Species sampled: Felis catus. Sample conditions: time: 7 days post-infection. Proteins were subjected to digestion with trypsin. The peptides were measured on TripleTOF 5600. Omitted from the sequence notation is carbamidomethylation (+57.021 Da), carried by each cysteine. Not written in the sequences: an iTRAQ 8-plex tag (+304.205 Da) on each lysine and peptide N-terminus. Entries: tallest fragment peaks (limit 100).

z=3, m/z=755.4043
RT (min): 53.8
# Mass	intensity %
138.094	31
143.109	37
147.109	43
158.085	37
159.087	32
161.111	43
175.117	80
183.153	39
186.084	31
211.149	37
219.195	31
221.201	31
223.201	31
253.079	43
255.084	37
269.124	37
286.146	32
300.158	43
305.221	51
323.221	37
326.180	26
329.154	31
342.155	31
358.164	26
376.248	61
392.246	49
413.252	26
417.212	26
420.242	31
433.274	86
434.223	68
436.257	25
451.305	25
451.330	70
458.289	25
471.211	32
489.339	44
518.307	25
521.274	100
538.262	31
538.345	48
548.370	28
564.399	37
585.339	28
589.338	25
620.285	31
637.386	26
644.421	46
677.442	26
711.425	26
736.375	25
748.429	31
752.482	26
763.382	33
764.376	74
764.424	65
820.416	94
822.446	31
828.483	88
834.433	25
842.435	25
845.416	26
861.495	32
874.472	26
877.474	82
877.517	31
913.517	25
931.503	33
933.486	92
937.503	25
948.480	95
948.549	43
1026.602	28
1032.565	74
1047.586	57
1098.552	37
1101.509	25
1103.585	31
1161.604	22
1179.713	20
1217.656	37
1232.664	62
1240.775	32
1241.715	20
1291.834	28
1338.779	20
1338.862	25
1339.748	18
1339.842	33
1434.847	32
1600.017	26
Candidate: QMAEIAVNAVLTVADMQR (very high)
Chemical formula: C89[13C]7H166N27[15N]O30S2 | Bond coverage: 10 of 17 | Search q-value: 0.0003 | Neutral mass: 2263.191 Da | Stretches of unproven order: M2-E4, A6-V7, L11-V13, A14-D15, M16-Q17
Identified fragments:
933.486,y8
433.274,b1
877.474,b5
175.117,y1
764.376,b4
1032.565,y9
434.223,y3
1232.664,b9
1047.586,b7
931.503,b6-NH3
286.146,y2-NH3
620.285,y5
1103.585,y10
842.435,y16-NH3²⁺
1161.604,b8